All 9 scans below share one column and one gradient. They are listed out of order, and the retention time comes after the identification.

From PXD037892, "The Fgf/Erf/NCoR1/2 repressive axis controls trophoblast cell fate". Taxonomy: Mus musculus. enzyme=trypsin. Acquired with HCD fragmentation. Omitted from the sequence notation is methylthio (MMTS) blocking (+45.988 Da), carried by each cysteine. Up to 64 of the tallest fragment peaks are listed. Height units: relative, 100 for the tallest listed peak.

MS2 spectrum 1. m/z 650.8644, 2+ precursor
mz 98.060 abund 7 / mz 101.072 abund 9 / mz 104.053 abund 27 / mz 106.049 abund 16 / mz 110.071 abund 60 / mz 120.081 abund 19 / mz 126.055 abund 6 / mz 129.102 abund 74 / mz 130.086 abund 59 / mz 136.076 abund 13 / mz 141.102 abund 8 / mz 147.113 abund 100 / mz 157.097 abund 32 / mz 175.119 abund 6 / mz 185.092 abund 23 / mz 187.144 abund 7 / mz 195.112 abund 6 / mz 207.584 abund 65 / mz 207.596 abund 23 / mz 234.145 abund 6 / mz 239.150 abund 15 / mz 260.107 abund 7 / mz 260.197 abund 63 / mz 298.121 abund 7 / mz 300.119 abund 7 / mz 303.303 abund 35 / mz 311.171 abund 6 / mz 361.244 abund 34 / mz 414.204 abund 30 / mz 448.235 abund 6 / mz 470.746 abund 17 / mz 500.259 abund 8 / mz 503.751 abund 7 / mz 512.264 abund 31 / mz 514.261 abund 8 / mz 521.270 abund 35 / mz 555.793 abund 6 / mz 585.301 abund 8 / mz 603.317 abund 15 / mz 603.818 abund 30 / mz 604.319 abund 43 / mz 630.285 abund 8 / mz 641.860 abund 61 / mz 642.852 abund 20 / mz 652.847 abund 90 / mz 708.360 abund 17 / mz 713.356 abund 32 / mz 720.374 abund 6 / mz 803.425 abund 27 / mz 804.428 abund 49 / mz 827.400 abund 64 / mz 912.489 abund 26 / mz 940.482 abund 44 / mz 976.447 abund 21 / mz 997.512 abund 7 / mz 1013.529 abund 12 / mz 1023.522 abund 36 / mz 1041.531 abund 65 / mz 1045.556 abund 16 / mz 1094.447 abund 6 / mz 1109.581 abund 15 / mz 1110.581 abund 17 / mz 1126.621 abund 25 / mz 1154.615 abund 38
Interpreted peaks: y1 = 147.113, y2 = 260.197, y3 = 361.244, y9 = 1045.556, b4 = 514.261, b5 = 585.301, b6 = 713.356, b7 = 827.400, b7++ = 414.204, b8 = 940.482, b8++ = 470.746, b9 = 1041.531, b9++ = 521.270, b10 = 1154.615, y1-H2O = 129.102, y1-NH3 = 130.086, b2-NH3 = 239.150, b9-H2O = 1023.522, b9-H2O++ = 512.264, a8 = 912.489, a10 = 1126.621, precursor-H2O++ = 641.860, imm Q = 101.072
Plausible peptides:
* VREEAQNLTLK [0.99]
Eluted at 46.7 min

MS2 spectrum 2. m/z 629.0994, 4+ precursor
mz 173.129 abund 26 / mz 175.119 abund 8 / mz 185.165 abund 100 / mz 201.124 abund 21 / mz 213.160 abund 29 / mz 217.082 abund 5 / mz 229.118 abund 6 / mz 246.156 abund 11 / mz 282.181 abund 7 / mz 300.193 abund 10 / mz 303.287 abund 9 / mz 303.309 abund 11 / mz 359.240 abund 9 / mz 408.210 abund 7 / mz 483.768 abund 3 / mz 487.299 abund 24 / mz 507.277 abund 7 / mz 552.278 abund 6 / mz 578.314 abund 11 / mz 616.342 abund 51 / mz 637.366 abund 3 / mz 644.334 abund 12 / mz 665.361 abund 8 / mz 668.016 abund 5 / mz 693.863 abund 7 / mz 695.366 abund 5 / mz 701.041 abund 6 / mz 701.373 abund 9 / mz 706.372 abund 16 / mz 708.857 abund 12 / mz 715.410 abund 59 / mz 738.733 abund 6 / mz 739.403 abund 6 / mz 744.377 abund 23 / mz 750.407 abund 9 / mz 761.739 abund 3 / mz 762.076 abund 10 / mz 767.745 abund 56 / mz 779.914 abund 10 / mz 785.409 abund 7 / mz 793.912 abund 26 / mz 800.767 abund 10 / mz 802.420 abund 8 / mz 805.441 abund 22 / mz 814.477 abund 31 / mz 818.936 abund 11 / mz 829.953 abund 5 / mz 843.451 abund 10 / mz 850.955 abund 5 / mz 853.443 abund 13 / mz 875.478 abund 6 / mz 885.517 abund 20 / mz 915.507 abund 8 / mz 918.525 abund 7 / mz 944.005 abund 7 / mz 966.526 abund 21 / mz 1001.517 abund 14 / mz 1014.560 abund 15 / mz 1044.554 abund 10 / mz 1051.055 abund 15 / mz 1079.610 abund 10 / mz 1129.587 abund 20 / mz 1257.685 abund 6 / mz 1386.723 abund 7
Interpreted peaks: y1 = 175.119, y2 = 246.156, y3 = 359.240, y4 = 487.299, y5 = 616.342, y6 = 715.410, y7 = 814.477, y8 = 885.517, y10 = 1129.587, y11 = 1257.685, y12 = 1386.723, y12++ = 693.863, y14++ = 818.936, y15++ = 875.478, y16++ = 944.005, y17++ = 1001.517, y17+++ = 668.016, y18++ = 1051.055, y18+++ = 701.041, y19+++ = 738.733, y20+++ = 767.745, y21+++ = 800.767, b2 = 213.160, b3 = 300.193, b13++ = 750.407, b3-H2O = 282.181, a2 = 185.165, internal SL-CO = 173.129, internal SL = 201.124, internal VE = 229.118, y18+++ isotope = 701.373
Plausible peptides:
* LVSLVDHLHLEKDEAVVEQIAR [0.99]
Probably mixed in: KPAGPSVSELIVQAVSSSK (3+, m/z 628.69): y4 = 408.210, y5 = 507.277, y6 = 578.314, b7 = 637.366, y7 = 706.372, y8 = 805.441, b9 = 853.443, y9 = 918.525, b10 = 966.526, b11 = 1079.610
Eluted at 131.1 min

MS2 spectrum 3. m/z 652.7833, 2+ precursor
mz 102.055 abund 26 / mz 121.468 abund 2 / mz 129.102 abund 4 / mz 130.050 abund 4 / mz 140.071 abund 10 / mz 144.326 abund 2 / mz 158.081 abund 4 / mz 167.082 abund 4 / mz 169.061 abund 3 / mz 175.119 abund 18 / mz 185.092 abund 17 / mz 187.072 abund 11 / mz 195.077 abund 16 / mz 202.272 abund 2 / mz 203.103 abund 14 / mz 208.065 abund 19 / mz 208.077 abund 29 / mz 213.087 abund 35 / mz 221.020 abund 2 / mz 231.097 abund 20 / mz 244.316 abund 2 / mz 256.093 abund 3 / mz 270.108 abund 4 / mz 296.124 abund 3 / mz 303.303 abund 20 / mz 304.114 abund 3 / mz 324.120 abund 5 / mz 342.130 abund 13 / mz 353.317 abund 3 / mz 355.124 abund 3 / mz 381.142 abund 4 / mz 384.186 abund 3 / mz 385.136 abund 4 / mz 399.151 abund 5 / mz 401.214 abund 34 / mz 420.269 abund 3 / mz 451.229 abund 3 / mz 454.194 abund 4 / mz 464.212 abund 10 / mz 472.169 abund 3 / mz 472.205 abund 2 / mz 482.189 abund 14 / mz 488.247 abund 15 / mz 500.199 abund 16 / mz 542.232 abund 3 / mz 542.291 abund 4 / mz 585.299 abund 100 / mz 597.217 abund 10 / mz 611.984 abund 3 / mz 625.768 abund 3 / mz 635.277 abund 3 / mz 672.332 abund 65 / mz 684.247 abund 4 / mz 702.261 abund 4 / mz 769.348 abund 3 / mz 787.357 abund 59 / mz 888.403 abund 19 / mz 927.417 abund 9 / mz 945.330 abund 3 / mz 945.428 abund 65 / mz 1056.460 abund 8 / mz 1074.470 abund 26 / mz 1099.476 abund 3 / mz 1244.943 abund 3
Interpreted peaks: y1 = 175.119, y3 = 401.214, y4 = 488.247, y5 = 585.299, y6 = 672.332, y7 = 787.357, y8 = 888.403, y9 = 945.428, y10 = 1074.470, b2 = 231.097, y3-NH3 = 384.186, y7-H2O = 769.348, y9-H2O = 927.417, y9-H2O++ = 464.212, y10-H2O = 1056.460, b2-H2O = 213.087, b3-H2O = 342.130, b4-H2O = 399.151, b5-H2O = 500.199, b7-H2O = 702.261, a1 = 102.055, a2 = 203.103, internal SP-H2O = 167.082, internal EG-H2O = 169.061, internal SP = 185.092, internal EG = 187.072, internal TDS = 304.114
Plausible peptides:
* ETEGTDSPSPER [0.99]
Eluted at 28.0 min

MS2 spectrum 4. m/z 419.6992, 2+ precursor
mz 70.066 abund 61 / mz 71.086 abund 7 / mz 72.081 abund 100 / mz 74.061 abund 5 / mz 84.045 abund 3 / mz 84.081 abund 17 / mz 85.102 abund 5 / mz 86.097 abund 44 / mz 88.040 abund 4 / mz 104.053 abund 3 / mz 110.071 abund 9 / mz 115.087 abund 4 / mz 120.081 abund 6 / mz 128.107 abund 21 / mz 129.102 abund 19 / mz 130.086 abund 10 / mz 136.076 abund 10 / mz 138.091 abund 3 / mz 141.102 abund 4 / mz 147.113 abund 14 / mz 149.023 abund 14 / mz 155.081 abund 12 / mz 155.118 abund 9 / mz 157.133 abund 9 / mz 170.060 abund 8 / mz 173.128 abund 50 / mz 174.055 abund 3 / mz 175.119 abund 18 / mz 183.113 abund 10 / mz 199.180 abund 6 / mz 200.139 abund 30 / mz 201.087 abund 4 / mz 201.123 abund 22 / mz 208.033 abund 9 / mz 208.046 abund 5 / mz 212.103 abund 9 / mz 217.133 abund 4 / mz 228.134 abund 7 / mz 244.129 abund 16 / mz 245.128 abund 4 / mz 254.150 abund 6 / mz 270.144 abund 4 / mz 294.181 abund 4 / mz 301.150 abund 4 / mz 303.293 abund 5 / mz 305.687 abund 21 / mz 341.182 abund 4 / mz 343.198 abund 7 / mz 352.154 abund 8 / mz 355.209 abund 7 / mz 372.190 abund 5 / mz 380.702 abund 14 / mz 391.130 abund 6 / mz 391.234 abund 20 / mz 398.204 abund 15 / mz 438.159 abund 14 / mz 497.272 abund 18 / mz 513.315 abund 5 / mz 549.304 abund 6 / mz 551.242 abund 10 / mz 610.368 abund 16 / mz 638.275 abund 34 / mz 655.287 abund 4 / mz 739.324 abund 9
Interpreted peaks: y1 = 175.119, y3 = 438.159, y4 = 551.242, y5 = 638.275, y6 = 739.324, b2 = 201.123, b2-H2O = 183.113, b3-H2O = 270.144, a2 = 173.128, imm V = 72.081, imm T = 74.061, imm L/I = 86.097
Plausible peptides:
* VTSLCNR [0.98]
Probably mixed in: KDPGVPNSAPFK (3+, m/z 419.56): y1 = 147.113, b2 = 244.129, y2 = 294.181, b3 = 341.182, y3 = 391.234, b4 = 398.204, b5 = 497.272, y5 = 549.304
Eluted at 57.0 min

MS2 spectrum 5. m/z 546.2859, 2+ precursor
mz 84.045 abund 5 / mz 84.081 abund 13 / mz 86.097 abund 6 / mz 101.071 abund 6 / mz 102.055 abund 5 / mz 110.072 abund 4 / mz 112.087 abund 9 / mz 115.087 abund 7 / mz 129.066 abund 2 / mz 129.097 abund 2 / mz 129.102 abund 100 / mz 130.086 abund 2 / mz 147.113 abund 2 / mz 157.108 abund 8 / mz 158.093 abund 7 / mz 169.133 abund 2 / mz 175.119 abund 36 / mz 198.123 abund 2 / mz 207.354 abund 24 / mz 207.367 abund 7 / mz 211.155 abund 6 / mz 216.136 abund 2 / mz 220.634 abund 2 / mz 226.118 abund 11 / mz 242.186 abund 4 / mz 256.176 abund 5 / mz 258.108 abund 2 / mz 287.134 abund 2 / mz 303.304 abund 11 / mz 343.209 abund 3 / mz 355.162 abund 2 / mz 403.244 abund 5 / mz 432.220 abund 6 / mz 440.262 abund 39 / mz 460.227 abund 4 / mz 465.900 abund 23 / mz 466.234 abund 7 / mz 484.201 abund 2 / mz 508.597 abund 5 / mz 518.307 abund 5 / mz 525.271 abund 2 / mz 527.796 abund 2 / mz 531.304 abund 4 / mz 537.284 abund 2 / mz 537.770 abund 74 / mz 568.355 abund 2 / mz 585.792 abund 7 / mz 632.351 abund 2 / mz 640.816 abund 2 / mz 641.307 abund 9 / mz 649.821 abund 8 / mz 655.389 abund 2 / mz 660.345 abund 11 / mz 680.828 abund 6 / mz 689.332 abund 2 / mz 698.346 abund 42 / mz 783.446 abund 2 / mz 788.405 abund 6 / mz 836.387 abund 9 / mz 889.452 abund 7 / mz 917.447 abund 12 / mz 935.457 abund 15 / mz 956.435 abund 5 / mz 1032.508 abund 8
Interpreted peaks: y1 = 175.119, y3 = 432.220, y6 = 836.387, y7 = 935.457, b2 = 256.176, b3 = 403.244, b4 = 531.304, b5 = 660.345, b6 = 788.405, b7 = 917.447, y1-H2O = 157.108, y1-NH3 = 158.093, y2-NH3 = 287.134, a5 = 632.351, a7 = 889.452, precursor-NH3++ = 537.770, imm E-H2O = 84.045, imm Q = 101.071, imm E = 102.055, imm R-NH3 = 112.087
Plausible peptides:
* RVFQEQER [0.99]
Probably mixed in: LKPQEEEQSKPPAR (3+, m/z 546.29): b2 = 242.186, y3 = 343.209, y4 = 440.262, y5 = 568.355, y6 = 655.389, y7 = 783.446
Eluted at 23.6 min

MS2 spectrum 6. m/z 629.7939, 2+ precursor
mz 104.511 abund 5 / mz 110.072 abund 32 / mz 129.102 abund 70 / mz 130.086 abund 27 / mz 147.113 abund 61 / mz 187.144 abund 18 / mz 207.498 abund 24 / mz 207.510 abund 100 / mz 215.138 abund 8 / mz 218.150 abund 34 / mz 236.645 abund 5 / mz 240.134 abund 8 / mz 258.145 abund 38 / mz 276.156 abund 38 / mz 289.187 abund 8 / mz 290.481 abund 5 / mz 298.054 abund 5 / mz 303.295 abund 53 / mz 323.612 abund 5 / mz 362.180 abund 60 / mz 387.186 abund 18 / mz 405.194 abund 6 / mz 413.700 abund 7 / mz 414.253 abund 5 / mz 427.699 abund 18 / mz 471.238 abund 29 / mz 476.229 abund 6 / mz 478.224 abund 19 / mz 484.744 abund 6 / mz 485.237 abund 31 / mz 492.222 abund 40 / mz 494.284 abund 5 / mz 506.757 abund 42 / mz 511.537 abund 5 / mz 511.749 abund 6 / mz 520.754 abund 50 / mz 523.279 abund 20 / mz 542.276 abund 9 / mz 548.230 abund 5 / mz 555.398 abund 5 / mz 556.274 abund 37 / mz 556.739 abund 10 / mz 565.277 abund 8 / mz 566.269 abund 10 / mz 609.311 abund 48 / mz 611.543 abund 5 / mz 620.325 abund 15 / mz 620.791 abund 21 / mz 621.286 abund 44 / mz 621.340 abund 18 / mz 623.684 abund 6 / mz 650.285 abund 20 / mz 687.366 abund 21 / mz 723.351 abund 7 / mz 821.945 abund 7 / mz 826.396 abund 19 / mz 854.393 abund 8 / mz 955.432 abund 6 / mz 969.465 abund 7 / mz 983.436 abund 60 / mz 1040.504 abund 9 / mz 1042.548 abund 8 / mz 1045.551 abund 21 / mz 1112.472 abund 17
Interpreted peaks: y1 = 147.113, y2 = 276.156, y3 = 405.194, y5 = 650.285, b4 = 494.284, b5 = 609.311, b6 = 723.351, b6++ = 362.180, b7 = 854.393, b7++ = 427.699, b8 = 983.436, b8++ = 492.222, b9 = 1112.472, b9++ = 556.739, y1-H2O = 129.102, y1-NH3 = 130.086, y2-H2O = 258.145, y3-H2O = 387.186, b9-NH3++ = 548.230, a7 = 826.396, precursor-H2O++ = 620.791, precursor-NH3++ = 621.286, imm H = 110.072
Plausible peptides:
* RLSHDNMEEK [0.99]
Eluted at 14.2 min

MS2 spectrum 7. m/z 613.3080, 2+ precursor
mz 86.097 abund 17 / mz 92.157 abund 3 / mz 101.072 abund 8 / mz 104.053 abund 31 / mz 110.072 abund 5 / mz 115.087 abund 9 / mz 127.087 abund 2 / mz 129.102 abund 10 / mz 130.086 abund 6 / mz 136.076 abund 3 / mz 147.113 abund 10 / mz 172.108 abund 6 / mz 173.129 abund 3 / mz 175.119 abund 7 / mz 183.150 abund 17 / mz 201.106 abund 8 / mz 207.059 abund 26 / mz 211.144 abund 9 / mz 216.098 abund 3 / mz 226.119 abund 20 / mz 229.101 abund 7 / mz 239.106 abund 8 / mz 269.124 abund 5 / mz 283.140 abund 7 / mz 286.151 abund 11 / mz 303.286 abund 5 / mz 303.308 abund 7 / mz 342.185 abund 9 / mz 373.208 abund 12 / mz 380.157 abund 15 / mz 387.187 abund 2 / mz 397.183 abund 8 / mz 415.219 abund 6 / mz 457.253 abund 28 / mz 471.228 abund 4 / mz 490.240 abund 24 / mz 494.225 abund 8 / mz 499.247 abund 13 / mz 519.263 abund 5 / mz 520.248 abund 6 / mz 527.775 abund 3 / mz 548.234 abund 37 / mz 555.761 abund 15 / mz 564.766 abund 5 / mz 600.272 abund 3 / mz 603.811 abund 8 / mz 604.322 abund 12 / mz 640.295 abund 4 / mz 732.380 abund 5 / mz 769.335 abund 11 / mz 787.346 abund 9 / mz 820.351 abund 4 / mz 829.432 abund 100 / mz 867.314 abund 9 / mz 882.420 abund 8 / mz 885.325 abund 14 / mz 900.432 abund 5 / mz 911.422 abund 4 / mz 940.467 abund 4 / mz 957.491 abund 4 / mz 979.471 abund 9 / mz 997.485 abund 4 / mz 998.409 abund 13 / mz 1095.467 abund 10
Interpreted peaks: y1 = 175.119, y4 = 457.253, y5 = 604.322, y6 = 732.380, y7 = 829.432, y7++ = 415.219, y8 = 957.491, y9++ = 527.775, b4 = 269.124, b5 = 397.183, y2-NH3 = 286.151, y8-NH3 = 940.467, y9-NH3++ = 519.263, b5-NH3 = 380.157, internal GPQ = 283.140, imm Q = 101.072
Plausible peptides:
* GGGPQPQFPGQR [0.99]
Eluted at 61.9 min

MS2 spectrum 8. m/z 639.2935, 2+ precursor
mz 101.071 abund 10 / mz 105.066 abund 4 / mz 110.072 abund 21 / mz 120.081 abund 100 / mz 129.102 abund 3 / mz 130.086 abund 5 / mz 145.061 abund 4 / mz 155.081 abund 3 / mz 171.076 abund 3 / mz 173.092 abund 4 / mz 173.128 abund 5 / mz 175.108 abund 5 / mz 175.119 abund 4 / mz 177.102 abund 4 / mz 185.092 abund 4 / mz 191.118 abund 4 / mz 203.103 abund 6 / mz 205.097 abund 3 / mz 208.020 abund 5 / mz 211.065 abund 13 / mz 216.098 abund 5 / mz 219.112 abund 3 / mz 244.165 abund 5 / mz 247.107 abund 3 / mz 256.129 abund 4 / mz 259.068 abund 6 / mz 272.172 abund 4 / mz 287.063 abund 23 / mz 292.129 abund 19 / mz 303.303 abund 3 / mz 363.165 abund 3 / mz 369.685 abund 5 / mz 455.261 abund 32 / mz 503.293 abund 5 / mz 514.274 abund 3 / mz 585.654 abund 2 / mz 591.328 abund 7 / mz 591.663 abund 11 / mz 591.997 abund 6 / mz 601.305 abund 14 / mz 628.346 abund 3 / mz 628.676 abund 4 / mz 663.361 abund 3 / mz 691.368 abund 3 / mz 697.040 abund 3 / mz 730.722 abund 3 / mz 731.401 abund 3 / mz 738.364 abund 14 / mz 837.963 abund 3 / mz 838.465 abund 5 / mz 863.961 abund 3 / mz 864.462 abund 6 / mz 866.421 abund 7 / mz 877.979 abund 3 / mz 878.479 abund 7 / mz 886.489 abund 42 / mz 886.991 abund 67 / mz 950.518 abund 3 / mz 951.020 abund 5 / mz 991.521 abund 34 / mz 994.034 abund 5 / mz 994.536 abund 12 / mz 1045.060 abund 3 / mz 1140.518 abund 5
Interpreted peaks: y1 = 175.119, y4 = 503.293, y6 = 731.401, y8 = 991.521, y9 = 1140.518, b2 = 287.063, a2 = 259.068, imm H = 110.072
Plausible peptides:
* HCPYLDTINR [0.98]
Eluted at 90.2 min

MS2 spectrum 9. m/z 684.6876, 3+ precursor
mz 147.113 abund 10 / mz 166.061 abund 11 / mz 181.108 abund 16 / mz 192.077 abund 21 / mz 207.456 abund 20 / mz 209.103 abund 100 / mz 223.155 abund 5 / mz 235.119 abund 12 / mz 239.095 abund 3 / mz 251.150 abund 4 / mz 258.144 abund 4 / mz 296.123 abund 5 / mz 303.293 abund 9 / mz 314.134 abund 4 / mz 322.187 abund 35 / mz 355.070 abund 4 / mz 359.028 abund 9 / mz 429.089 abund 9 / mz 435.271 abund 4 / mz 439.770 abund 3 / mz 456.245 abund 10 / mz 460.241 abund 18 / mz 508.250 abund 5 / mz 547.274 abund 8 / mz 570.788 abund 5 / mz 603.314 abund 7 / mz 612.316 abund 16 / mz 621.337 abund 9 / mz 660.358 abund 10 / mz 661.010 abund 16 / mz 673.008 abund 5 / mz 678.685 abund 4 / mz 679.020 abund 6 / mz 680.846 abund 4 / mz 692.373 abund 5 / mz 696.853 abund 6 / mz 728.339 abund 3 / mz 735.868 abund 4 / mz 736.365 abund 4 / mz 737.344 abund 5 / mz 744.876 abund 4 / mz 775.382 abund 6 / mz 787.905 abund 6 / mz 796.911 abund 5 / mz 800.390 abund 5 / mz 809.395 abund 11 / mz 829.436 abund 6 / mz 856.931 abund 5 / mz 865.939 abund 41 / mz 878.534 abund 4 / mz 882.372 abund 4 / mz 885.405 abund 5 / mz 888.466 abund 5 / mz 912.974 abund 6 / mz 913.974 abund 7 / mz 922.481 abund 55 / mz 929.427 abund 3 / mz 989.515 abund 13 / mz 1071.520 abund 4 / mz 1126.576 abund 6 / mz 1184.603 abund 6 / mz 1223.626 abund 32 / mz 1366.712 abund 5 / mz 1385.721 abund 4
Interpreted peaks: y1 = 147.113, y4 = 460.241, y5 = 547.274, y6 = 660.358, y7 = 775.382, y8 = 888.466, y9 = 989.515, y10 = 1126.576, y11 = 1223.626, y11++ = 612.316, y12++ = 680.846, y13++ = 744.876, y14++ = 809.395, y15++ = 865.939, y16++ = 922.481, y17+++ = 661.010, b2 = 209.103, b3 = 322.187, b4 = 435.271, b6 = 692.373, b7 = 829.436, b12++ = 696.853, b14++ = 796.911, y2-H2O = 258.144, y11-H2O++ = 603.314, y13-H2O++ = 735.868, y13-NH3++ = 736.365, y14-H2O++ = 800.390, y15-H2O++ = 856.931, y16-NH3++ = 913.974, b14-H2O++ = 787.905, a2 = 181.108, precursor-H2O+++ = 678.685, precursor-NH3+++ = 679.020, internal HI-CO = 223.155, internal HP = 235.119, internal HI = 251.150, internal PSE-H2O = 296.123, internal PSE = 314.134, internal LEQH = 508.250
Plausible peptides:
* AHILEQHPHTLDLSPSEK [0.99]
Eluted at 60.6 min